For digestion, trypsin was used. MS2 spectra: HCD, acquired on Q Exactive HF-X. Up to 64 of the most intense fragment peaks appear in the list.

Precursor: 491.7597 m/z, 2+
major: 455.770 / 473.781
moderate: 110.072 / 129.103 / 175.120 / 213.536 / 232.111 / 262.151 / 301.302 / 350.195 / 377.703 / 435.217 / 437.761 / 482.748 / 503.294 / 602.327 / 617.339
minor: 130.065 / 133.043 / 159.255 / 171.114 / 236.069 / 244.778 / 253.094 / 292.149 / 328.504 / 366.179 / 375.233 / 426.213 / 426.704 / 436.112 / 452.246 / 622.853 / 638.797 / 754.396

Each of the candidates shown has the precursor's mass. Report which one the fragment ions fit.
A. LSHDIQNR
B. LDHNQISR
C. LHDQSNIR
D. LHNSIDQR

LDHNQISR (B). Count of matched b and y ions: 2 for A, 9 for B, 4 for C and 2 for D.

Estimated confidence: secure, 99%
What each peak is: imm. H at 110.072 | y1 at 175.120 | y2 at 262.151 | b3 at 366.179 | y3 at 375.233 | y6 2+ at 377.703 | y7-H2O 2+ at 426.213 | y7-NH3 2+ at 426.704 | y7 2+ at 435.217 | prec-H2O 2+ at 482.748 | y4 at 503.294 | y5 at 617.339 | y6 at 754.396